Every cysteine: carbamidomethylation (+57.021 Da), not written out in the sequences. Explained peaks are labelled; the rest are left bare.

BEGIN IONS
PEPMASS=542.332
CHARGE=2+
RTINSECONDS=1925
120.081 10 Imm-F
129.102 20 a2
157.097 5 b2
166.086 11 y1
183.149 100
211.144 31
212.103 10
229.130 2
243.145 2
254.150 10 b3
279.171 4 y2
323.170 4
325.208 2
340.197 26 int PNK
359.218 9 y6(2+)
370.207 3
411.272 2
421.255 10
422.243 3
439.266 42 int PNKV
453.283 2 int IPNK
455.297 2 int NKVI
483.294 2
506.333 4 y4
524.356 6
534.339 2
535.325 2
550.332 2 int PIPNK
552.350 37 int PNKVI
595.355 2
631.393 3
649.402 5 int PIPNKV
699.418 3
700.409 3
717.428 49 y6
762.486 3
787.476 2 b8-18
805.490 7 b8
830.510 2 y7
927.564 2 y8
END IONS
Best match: GVPIPNKVIF
Estimated confidence: 0.99
Modifications: none
Formula: C53H86N12O12
Explained intensity: 56%
Protein: Alpha-2-macroglobulin (A2M, P01023)
Organism: Homo sapiens
Precursor neutral mass: 1082.649 Da
Order not fixed by the main ion series: G1-V2, P5-N6, K7-V8

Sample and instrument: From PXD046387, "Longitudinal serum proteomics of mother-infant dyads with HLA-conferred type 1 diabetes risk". Sample: Homo sapiens. Experimental condition: material: serum; clinical group: HLA-conferred type 1 diabetes risk; time: time of delivery. The digesting enzyme was trypsin. For these measurements the instrument was Q Exactive HF and fragmentation was done by HCD.